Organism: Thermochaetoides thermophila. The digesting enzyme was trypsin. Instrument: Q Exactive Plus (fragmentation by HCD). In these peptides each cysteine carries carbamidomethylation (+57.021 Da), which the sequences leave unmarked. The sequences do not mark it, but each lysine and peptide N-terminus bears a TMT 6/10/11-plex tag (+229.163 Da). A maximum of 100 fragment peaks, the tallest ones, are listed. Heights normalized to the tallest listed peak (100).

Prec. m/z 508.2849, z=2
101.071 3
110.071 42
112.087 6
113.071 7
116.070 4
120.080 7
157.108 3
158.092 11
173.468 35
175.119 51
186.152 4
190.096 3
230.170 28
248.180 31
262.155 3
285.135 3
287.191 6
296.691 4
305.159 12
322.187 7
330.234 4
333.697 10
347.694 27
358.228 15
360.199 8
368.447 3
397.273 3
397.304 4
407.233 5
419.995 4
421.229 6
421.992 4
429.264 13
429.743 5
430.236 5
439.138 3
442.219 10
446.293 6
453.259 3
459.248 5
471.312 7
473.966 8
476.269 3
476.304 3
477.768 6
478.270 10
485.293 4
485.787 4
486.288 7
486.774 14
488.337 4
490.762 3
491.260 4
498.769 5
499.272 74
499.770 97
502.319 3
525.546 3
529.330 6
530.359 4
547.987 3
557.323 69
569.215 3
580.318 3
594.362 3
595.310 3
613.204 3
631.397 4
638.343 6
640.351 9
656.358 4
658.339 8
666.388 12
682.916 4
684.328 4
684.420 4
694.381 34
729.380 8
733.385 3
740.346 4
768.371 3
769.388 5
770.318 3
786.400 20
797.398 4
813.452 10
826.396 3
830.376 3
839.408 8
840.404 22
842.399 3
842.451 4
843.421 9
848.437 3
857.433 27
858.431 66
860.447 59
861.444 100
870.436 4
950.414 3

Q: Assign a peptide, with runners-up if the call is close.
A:
1. GAAQHFR, 99%

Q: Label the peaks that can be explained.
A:
mz,ion
175.119,y1
322.187,y2
459.248,y3
658.339,y5
729.380,y6
287.191,b1
358.228,b2
429.264,b3
557.323,b4
694.381,b5
347.694,b5^2
421.229,b6^2
157.108,y1-H2O
158.092,y1-NH3
305.159,y2-NH3
442.219,y3-NH3
330.234,a2
529.330,a4
666.388,a5
499.770,precursor-NH3^2
285.135,int HF
101.071,Imm-Q
110.071,Imm-H
112.087,Imm-R-NH3
120.080,Imm-F
230.170,intact tag

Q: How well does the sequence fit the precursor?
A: Calculation gives m/z 508.2854, hence an error of -0.9 ppm.